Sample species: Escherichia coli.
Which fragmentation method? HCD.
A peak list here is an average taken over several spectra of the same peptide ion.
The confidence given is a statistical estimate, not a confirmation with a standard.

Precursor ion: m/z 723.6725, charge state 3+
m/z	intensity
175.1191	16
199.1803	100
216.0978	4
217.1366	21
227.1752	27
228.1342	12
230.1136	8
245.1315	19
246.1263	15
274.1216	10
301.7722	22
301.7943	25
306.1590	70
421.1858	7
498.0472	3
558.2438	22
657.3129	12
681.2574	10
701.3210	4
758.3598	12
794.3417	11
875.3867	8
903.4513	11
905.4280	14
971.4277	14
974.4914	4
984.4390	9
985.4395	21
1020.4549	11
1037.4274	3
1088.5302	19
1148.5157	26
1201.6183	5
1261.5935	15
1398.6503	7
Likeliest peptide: IINEDGEHIQDFTVHDMR
How sure: 99%
Mods: none
Theoretical neutral mass: 2167.9957 Da
Cleavages seen: 12 of 17
Order not shown by the fragments: N3-E7
Explained peaks: 175.1191 y1, 306.1590 y2, 421.1858 y3, 558.2438 y4, 657.3129 y5, 758.3598 y6, 905.4280 y7, 1020.4549 y8, 1148.5157 y9, 1261.5935 y10, 1398.6503 y11, 227.1752 b2, 199.1803 a2, 228.1342 internal IN